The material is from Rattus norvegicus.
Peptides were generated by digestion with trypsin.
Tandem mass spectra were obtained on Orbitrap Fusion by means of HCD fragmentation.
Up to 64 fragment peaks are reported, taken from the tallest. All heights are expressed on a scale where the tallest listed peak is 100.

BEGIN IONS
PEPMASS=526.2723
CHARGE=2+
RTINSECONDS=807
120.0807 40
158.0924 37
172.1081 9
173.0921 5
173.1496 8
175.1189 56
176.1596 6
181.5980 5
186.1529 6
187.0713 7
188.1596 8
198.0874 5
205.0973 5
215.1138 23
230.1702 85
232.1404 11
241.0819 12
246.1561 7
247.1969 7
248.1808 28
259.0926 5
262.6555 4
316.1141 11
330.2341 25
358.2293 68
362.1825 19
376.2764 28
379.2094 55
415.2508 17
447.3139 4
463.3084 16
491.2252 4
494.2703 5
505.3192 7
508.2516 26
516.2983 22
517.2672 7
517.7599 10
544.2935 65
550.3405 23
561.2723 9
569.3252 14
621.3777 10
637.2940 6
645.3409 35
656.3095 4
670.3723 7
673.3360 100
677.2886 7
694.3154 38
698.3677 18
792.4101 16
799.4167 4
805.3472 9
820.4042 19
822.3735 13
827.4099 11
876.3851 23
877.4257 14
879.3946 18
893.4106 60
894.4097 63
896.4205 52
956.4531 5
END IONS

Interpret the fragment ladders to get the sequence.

A neutral mass of 1050.530 Da follows from the precursor at m/z 526.2723 with charge 2+.

Beginning at water plus a proton (19.018), read the y ions from the C-terminus:
y1 175.1189: +156.1011 = R
y2 232.1404: +57.0215 = G
y3 379.2094: +147.0690 = F
y4 508.2516: +129.0422 = E
y5 637.2940: +129.0424 = E
y6 694.3154: +57.0214 = G
What remains between the final y ion and the whole peptide (MH+)? 357.22 = Q with the terminal +229.16

The b ions, taken from the N-terminus, build up from a proton (1.007):
b1 358.2293: +357.2220 = Q with the terminal +229.16
b2 415.2508: +57.0215 = G
b3 544.2935: +129.0427 = E
b4 673.3360: +129.0425 = E
b5 820.4042: +147.0682 = F
b6 877.4257: +57.0215 = G
Beyond the last b ion, up to the whole peptide (MH+, less water): 156.10 = R

Match = [TMT6plex]-QGEEFGR, mass (calc.) = 1050.530 Da.

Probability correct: 99%
Fragment assignments: b4 = 673.3360, intact tag = 230.1702, b1 = 358.2293, b3 = 544.2935, y1 = 175.1189, y3 = 379.2094, Imm-F = 120.0807, y6 = 694.3154, y1-NH3 = 158.0924, a4 = 645.3409, y4 = 508.2516, a1 = 330.2341, y2-NH3 = 215.1138, a3 = 516.2983, b5 = 820.4042, y3-NH3 = 362.1825, b2 = 415.2508, a5 = 792.4101, b6 = 877.4257, internal EE-H2O = 241.0819, internal GEE = 316.1141, y2 = 232.1404, precursor-NH3++ = 517.7599, internal GE = 187.0713, y6-NH3 = 677.2886, precursor-H2O++ = 517.2672, y5 = 637.2940, internal EE = 259.0926, internal FG = 205.0973, y4-NH3 = 491.2252, b4-NH3 = 656.3095